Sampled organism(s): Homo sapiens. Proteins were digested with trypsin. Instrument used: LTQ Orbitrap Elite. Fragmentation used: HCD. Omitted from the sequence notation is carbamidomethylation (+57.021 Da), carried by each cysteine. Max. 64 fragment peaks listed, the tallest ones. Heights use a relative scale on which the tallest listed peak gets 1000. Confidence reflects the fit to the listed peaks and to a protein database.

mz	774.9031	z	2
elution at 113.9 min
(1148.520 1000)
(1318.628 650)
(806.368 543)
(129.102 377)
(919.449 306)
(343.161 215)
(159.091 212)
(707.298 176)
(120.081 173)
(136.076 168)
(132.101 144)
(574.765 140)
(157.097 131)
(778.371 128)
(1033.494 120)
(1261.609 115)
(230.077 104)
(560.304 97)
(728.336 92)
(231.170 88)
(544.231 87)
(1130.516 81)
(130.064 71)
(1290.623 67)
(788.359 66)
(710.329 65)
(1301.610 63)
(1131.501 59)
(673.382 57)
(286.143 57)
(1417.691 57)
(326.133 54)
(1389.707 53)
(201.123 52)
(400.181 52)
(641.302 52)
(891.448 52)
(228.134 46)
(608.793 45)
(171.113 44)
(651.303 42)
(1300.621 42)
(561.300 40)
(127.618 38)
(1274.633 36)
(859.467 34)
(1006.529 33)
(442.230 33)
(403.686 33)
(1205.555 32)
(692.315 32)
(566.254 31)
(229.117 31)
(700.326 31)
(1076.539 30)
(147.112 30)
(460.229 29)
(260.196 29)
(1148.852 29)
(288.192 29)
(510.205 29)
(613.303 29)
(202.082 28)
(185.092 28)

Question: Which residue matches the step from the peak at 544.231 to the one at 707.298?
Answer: Gap of 163.067 observed, consistent with residue mass 163.063 for tyrosine (Y).

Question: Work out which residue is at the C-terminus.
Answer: L/I = leucine or isoleucine.

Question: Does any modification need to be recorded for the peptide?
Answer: Negative.

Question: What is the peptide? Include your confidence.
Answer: {"EREEYVLNDIGVI": "high, 99%"}

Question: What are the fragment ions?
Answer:
- 129.102: int GV-CO
- 132.101: y1+
- 136.076: immonium Y
- 157.097: int GV
- 171.113: int IG
- 201.123: int DI-CO
- 202.082: int ND-CO
- 228.134: int LN
- 229.117: int DI
- 230.077: int ND
- 231.170: y2+
- 288.192: y3+
- 343.161: int LND
- 400.181: int NDIG
- 403.686: b6++
- 442.230: int VLND
- 460.229: b7++
- 544.231: b4+
- 566.254: b9-NH3++
- 574.765: b9++
- 651.303: b11-NH3++
- 707.298: b5+
- 778.371: a6+
- 788.359: b6-H2O+
- 806.368: b6+
- 919.449: b7+
- 1033.494: b8+
- 1130.516: b9-H2O+
- 1131.501: b9-NH3+
- 1148.520: b9+
- 1261.609: b10+
- 1290.623: a11+
- 1300.621: b11-H2O+
- 1301.610: b11-NH3+
- 1318.628: b11+
- 1389.707: a12+
- 1417.691: b12+